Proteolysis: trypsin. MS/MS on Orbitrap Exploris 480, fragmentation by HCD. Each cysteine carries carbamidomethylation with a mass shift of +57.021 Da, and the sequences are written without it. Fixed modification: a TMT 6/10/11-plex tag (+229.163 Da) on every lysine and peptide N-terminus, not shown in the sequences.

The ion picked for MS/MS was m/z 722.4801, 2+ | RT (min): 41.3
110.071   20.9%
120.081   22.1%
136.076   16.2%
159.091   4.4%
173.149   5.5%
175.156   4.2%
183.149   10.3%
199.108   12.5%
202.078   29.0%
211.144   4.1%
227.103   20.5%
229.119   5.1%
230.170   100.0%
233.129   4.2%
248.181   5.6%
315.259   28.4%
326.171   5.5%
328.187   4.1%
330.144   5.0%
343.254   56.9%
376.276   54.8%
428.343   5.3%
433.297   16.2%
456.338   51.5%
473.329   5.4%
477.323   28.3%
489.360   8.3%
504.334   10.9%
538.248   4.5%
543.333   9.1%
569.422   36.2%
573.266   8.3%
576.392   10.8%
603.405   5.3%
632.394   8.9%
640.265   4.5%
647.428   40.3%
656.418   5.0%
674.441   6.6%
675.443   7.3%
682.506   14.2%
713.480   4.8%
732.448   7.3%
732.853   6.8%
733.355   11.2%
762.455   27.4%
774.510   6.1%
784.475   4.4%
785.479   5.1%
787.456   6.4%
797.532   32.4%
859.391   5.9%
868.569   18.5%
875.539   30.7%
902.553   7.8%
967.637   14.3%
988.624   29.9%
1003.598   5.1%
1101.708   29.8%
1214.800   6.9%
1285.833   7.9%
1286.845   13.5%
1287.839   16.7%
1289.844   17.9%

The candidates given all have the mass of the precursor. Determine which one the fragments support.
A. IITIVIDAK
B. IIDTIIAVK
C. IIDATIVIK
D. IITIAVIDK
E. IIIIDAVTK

(E)
b and y ions with a match: 5 for A, 5 for B, 6 for C, 5 for D and 15 for E.

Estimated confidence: very strong
Identified fragments: 229.119 int ID, 230.170 whole tag, 315.259 a1, 343.254 b1, 376.276 y1, 428.343 a2, 456.338 b2, 477.323 y2, 569.422 b3, 576.392 y3, 647.428 y4, 682.506 b4, 713.480 prec-H2O^2+, 762.455 y5, 797.532 b5, 868.569 b6, 875.539 y6, 967.637 b7, 988.624 y7, 1101.708 y8